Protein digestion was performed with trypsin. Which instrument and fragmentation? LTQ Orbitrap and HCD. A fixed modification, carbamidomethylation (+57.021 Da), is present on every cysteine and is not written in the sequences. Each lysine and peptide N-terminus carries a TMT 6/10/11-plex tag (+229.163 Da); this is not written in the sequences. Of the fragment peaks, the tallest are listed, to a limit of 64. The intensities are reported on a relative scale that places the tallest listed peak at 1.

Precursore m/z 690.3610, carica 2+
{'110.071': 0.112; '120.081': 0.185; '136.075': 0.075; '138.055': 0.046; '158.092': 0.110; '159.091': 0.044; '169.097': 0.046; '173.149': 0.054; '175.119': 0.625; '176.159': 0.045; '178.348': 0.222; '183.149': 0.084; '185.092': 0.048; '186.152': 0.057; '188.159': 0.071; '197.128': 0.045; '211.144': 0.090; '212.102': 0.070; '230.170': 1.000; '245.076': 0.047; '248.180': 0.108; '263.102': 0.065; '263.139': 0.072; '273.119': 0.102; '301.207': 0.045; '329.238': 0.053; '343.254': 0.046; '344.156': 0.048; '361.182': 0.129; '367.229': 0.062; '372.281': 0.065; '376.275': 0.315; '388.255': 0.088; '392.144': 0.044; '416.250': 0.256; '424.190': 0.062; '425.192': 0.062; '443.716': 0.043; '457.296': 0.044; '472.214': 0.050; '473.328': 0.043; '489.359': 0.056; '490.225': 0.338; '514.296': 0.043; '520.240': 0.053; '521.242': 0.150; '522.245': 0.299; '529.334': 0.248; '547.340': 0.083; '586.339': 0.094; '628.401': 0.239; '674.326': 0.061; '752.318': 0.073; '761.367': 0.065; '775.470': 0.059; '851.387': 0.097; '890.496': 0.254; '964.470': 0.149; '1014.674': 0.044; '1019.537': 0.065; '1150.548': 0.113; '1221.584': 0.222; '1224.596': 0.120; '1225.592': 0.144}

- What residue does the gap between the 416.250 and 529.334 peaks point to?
  Gap 113.084: leucine or isoleucine (L/I), residue mass 113.084.

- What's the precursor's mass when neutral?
  Subtract 1.00728 from the m/z and multiply the result by 2: 1378.707 Da.

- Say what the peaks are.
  [(175.12, "y(1)"), (361.18, "y(3)"), (490.23, "y(4)"), (752.32, "y(6)"), (851.39, "y(7)"), (964.47, "y(8)"), (416.25, "b(1)"), (529.33, "b(2)"), (628.40, "b(3)"), (775.47, "b(4)"), (890.50, "b(5)"), (1019.54, "b(6)"), (158.09, "y(1)-NH3"), (273.12, "y(2)-NH3"), (344.16, "y(3)-NH3"), (472.21, "y(4)-H2O"), (388.26, "a(1)"), (392.14, "internal-FDE"), (120.08, "imm. F"), (159.09, "imm. W"), (230.17, "cleaved tag")]

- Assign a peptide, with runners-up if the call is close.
  WLVFDEADR
Estimated confidence: 99%